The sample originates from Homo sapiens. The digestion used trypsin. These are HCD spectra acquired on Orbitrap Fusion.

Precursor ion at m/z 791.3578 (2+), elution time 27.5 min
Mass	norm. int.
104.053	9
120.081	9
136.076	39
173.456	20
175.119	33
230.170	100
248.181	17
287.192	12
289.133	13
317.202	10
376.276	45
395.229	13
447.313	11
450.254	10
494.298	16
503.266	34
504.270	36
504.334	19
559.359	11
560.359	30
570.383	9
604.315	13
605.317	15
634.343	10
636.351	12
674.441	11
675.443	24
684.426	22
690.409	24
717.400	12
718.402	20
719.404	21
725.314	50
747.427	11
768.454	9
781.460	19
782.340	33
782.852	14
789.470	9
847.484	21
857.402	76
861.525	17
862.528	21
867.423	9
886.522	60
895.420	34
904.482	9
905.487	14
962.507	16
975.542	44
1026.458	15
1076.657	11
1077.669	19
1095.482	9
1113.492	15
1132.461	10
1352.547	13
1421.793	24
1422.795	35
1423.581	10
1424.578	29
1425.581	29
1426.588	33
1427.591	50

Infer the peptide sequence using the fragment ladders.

The precursor's neutral mass is 1580.701 Da, given m/z 791.3578 and charge 2+.

y ladder (C-terminus first), start = water + proton (19.018):
y1 175.119: +156.101 = R
y? 857.402: +682.283 = a stretch of undetermined residues
y? 1132.461: +275.059 = maybe C(+57.02) + D; order not shown
MH+ minus the last y ion: 449.25 = maybe G + Y, after taking off the terminal +229.16; order not shown

b series from the N-terminal end, starting value H+ (1.007):
b1 287.192: +286.185 = G with the terminal +229.16
b2 450.254: +163.062 = Y
b4 725.314: +275.060 = maybe C(+57.02) + D; order not shown
b5 782.340: +57.026 = G
b6 895.420: +113.080 = L/I
b7 1026.458: +131.038 = M
b8 1113.492: +87.034 = S
The gap from the last b ion to the whole peptide (MH+, less water) is 450.21, which corresponds to a stretch of undetermined residues

Given the precursor mass, the b ion at 1113.492 and the y ion at 175.119 break bonds that are 294.10 apart: maybe F + M(+15.99), or M + Y; order not shown

Together the steps give [TMT6plex]-GY<275.060>GLMS<294.10>R, with each open stretch written as its mass. Read L as L or I.

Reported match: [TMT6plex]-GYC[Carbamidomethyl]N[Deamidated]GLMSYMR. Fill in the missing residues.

275.060 = C[Carbamidomethyl]N[Deamidated] (calculated 275.058)
294.10 = YM (calculated 294.104)
Its calculated mass is 1580.699 Da, and the precursor gives 1580.701.

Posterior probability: 0.99
Peak assignments: 104.053 is immonium M | 136.076 is immonium Y | 175.119 is y1 | 230.170 is cleaved tag | 287.192 is b1 | 289.133 is y2-NH3 | 450.254 is b2 | 725.314 is b4 | 782.340 is b5 | 857.402 is y7 | 867.423 is a6 | 895.420 is b6 | 1026.458 is b7 | 1095.482 is b8-H2O | 1113.492 is b8 | 1132.461 is y9